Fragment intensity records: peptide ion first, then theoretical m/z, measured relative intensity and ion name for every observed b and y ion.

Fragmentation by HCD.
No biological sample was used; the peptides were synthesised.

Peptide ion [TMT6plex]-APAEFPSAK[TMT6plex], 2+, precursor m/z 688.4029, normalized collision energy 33
301.207; I=1000 [b1]
316.202; I=30 [y4^2+]
376.276; I=170 [y1]
389.737; I=20 [y5^2+]
398.260; I=30 [b2]
447.313; I=80 [y2]
469.297; I=70 [b3]
534.345; I=50 [y3]
538.303; I=120 [y8^2+]
598.340; I=270 [b4]
631.398; I=680 [y4]
745.408; I=190 [b5]
778.466; I=210 [y5]
907.509; I=60 [y6]
929.493; I=20 [b7]
978.546; I=40 [y7]
1000.530; I=30 [b8]
1075.599; I=490 [y8]

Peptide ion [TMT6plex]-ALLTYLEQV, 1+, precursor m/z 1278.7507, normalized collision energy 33
246.145; I=30 [y2]
301.207; I=400 [b1]
375.187; I=20 [y3]
414.291; I=740 [b2]
527.375; I=850 [b3]
628.423; I=1000 [b4]
791.486; I=800 [b5]
904.570; I=630 [b6]
1033.613; I=540 [b7]
1161.672; I=190 [b8]

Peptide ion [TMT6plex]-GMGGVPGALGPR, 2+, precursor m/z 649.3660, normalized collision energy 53
175.119; I=270 [y1]
272.172; I=140 [y2]
287.192; I=460 [b1]
329.193; I=90 [y3]
418.232; I=190 [b2]
442.277; I=60 [y4]
475.254; I=340 [b3]
513.314; I=20 [y5]
532.275; I=1000 [b4]
570.336; I=20 [y6]
631.344; I=440 [b5]
667.389; I=90 [y7]
728.396; I=20 [b6]
785.418; I=120 [b7]
856.455; I=20 [b8]
880.500; I=20 [y10]

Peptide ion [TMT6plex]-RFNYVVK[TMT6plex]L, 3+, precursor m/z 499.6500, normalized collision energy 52
132.102; I=59 [y1]
193.639; I=529 [b1^2+]
267.173; I=59 [b2^2+]
324.195; I=765 [b3^2+]
344.252; I=726 [y4^2+]
386.271; I=1000 [b1]
405.727; I=431 [b4^2+]
455.261; I=137 [b5^2+]
489.360; I=824 [y2]
533.340; I=196 [b2]
588.428; I=431 [y3]
647.383; I=510 [b3]
687.497; I=59 [y4]
810.446; I=333 [b4]
909.514; I=98 [b5]
1008.583; I=39 [b6]

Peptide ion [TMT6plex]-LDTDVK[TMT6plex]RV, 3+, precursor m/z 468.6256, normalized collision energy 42
118.086; I=21 [y1]
274.187; I=62 [y2]
316.226; I=1000 [y3^2+]
343.254; I=196 [b1]
365.760; I=536 [y4^2+]
423.274; I=31 [y5^2+]
458.281; I=660 [b2]
473.798; I=278 [y6^2+]
531.311; I=82 [y7^2+]
559.329; I=134 [b3]
565.845; I=186 [b6^2+]
631.445; I=21 [y3]
674.356; I=773 [b4]
773.424; I=52 [b5]
1061.615; I=21 [y7]

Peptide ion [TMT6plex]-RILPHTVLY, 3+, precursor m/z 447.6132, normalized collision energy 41
182.081; I=220 [y1]
193.639; I=130 [b1^2+]
250.181; I=50 [b2^2+]
295.165; I=50 [y2]
306.723; I=330 [b3^2+]
355.250; I=700 [b4^2+]
386.271; I=110 [b1]
423.779; I=1000 [b5^2+]
474.303; I=110 [b6^2+]
499.355; I=60 [b2]
612.439; I=250 [b3]
709.492; I=180 [b4]
846.551; I=50 [b5]

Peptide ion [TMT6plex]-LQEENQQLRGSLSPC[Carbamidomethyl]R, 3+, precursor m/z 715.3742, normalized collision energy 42
175.119; I=1000 [y1]
335.150; I=80 [y2]
343.254; I=670 [b1]
432.202; I=470 [y3]
466.740; I=50 [y8^2+]
471.313; I=630 [b2]
519.234; I=310 [y4]
523.282; I=80 [y9^2+]
587.311; I=50 [y10^2+]
600.355; I=540 [b3]
632.318; I=120 [y5]
651.341; I=100 [y11^2+]
684.875; I=110 [b9^2+]
708.362; I=170 [y12^2+]
713.386; I=50 [b10^2+]
719.350; I=170 [y6]
729.398; I=480 [b4]
756.902; I=240 [b11^2+]
772.884; I=150 [y13^2+]
776.372; I=680 [y7]
813.444; I=120 [b12^2+]
837.405; I=80 [y14^2+]
843.441; I=470 [b5]
856.960; I=230 [b13^2+]
901.434; I=130 [y15^2+]
971.500; I=200 [b6]
985.502; I=180 [b15^2+]
1099.558; I=80 [b7]